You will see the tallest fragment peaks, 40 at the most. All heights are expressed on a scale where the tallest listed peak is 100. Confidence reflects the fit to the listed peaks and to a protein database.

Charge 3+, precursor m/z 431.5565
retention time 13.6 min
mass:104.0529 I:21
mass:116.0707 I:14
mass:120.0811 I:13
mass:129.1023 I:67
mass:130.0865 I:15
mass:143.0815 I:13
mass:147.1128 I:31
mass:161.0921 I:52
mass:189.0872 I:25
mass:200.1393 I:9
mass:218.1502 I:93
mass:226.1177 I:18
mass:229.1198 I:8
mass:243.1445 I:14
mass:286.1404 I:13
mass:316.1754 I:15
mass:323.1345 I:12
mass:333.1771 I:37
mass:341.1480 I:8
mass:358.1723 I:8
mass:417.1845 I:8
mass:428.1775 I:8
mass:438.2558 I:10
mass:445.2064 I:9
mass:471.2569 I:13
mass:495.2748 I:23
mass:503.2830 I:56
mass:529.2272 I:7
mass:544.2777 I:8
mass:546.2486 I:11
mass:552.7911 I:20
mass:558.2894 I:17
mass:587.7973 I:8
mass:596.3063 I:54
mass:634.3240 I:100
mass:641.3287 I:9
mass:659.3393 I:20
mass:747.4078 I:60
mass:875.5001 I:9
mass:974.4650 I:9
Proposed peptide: TSDNKIMAVDAK
Reliability: 0.99
Molecular formula: C53H93N15O20S | Monoisotopic mass: 1291.6442 Da | Explained intensity: 85% | Taxon: Cellulophaga lytica | Order not shown by the fragments: A8-V9
Ions assigned: 634.3240 [y6] | 218.1502 [y2] | 129.1023 [y1-H2O] | 747.4078 [y7] | 503.2830 [y5] | 596.3063 [y11++] | 161.0921 [a2] | 333.1771 [y3] | 147.1128 [y1] | 189.0872 [b2] | 495.2748 [y9++] | 104.0529 [immonium M] | 552.7911 [y10++] | 659.3393 [b6] | 130.0865 [y1-NH3] | 243.1445 [NK internal] | 286.1404 [AVD internal] | 471.2569 [DNKI internal] | 546.2486 [b5] | 438.2558 [y8++] | 200.1393 [y2-H2O] | 641.3287 [b6-H2O] | 445.2064 [SDNK internal] | 875.5001 [y8] | 587.7973 [y11-NH3++] | 544.2777 [y10-NH3++] | 358.1723 [DNK internal] | 529.2272 [b5-NH3]

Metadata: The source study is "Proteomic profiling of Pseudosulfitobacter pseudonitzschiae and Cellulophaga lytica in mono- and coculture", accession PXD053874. Species in the dataset: Cellulophaga lytica and Pseudosulfitobacter pseudonitzschiae. Sample conditions: material: cells from agar colonies; medium: RMAR agar (1.2% agar). Protease used: trypsin. Instrument: Orbitrap Exploris 480, HCD.